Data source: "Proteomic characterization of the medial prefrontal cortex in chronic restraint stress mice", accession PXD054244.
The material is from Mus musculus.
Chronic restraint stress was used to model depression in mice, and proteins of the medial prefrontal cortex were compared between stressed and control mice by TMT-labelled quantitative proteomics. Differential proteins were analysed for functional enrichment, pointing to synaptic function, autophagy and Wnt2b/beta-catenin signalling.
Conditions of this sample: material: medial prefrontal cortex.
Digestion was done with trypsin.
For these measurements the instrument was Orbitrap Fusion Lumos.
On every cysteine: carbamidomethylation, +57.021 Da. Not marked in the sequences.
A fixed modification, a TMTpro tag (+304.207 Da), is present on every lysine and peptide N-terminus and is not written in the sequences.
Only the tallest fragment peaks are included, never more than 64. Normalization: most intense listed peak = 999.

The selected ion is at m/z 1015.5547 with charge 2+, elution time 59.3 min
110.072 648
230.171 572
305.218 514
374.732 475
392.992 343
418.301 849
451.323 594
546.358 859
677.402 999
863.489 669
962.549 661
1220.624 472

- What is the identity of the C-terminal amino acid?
  The residue is lysine (K).

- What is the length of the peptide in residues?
  Peptide length = 11 residues.

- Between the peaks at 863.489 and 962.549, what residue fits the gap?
  They sit 99.060 apart, and that matches valine (V) (residue mass 99.068).

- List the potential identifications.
  - LQMWVEEVMEK | 99%

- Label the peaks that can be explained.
  677.402 (b3), 546.358 (b2), 418.301 (b1), 863.489 (b4), 962.549 (b5), 451.323 (y1), 305.218 (whole tag), 1220.624 (b7)

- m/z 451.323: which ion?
  m/z 451.323, ion y1, the last residue (K), charge 1+.

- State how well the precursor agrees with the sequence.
  The deviation from the calculated m/z of 1015.5510 is +3.7 ppm.